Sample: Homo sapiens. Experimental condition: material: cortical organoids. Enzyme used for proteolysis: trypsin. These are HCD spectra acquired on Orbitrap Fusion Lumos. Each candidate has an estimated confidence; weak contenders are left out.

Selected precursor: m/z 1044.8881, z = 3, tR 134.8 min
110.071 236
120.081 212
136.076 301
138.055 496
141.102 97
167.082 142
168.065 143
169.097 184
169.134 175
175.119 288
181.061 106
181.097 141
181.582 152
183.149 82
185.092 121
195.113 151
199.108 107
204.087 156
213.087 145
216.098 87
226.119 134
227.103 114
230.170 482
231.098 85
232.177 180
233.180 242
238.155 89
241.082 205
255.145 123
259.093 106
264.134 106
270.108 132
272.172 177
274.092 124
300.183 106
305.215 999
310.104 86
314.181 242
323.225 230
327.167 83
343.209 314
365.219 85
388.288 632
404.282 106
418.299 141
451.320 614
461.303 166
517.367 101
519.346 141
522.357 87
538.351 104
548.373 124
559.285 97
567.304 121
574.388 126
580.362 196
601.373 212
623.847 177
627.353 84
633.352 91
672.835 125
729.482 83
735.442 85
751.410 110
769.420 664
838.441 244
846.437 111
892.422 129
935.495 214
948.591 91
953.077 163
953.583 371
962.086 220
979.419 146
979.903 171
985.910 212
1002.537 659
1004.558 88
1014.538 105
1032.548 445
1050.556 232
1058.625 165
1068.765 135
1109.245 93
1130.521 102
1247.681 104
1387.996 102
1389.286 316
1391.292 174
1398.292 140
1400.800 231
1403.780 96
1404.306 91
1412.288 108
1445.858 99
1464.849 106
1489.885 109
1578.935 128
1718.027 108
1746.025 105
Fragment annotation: 175.119 is y(1); 272.172 is y(2); 343.209 is y(3); 559.285 is y(5); 769.420 is y(7); 1130.521 is y(10); 672.835 is b(9)^2; 255.145 is y(2)-NH3; 751.410 is y(7)-H2O; 838.441 is y(8)-H3PO4; 935.495 is y(9)-H3PO4; 1032.548 is y(10)-H3PO4; 1464.849 is y(11)-H3PO4; 601.373 is b(3)-H3PO4; 1004.558 is b(7)-H3PO4; 567.304 is b(8)-H3PO4^2; 623.847 is b(9)-H3PO4^2; 953.077 is b(12)-H3PO4^2; 120.081 is imm F; 305.215 is cleaved tag
Top hit: [TMTpro]-RAS[Phospho]GQAFELILK[TMTpro]PPS[Phospho]PISEAPR (98%)
Chemical formula: C122[13C]14H226N32[15N]4O43P2 | Calculated mass: 3131.6431 Da | Mass error: -0.2 ppm | Backbone bonds with an ion: 7 of 21 | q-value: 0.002 | Organism: Homo sapiens | Order not shown by the fragments: R1-L9, I10-K12, P13-S15, P16-I17, S18-E19